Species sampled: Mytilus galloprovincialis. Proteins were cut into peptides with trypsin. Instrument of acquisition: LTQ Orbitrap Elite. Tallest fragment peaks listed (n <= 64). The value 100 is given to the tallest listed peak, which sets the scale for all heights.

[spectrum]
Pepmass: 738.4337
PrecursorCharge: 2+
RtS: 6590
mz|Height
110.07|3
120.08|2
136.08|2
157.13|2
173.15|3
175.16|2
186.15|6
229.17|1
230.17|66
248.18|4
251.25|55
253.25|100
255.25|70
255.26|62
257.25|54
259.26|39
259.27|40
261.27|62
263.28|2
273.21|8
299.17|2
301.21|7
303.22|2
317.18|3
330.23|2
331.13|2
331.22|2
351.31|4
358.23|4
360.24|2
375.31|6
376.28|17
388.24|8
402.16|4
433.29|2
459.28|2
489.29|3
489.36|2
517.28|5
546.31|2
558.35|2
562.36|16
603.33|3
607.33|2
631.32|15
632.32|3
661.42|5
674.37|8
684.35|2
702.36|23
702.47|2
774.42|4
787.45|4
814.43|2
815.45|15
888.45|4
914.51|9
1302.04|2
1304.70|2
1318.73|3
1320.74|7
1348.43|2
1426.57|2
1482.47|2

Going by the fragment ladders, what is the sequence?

Precursor m/z 738.4337 at 2+ works out to 1474.853 Da neutral mass.

y fragments, read from the C-terminus, starting with one water and one proton (19.018):
y1 376.28: +357.26 = K(+229.16)
y2 562.36: +186.08 = W
y3 661.42: +99.06 = V
The last y ion falls 814.44 short of MH+, which corresponds to residues left unassigned

The b ladder begins at 1.007 (a proton) and is read from the N-terminus:
b1 301.21: +300.20 = A with the terminal +229.16
b2 388.24: +87.03 = S
b3 517.28: +129.04 = E
b4 631.32: +114.04 = N
b5 702.36: +71.04 = A
b6 815.45: +113.09 = L/I
b7 914.51: +99.06 = V
From the final b ion to the whole peptide (MH+ minus water): 543.34 = a gap consistent with K(+229.16) + W

Calculated mass 1474.855 Da; matched peptide [TMT6plex]-ASENAIVWK[TMT6plex]. The masses do not tell L from I, so that choice is not read from the ladders.

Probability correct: 0.99
Peak assignments: 230.17 cleaved tag, 273.21 a1+, 301.21 b1+, 360.24 a2+, 376.28 y1+, 388.24 b2+, 489.29 a3+, 517.28 b3+, 562.36 y2+, 603.33 a4+, 631.32 b4+, 661.42 y3+, 674.37 a5+, 684.35 b5-H2O+, 702.36 b5+, 787.45 a6+, 815.45 b6+, 914.51 b7+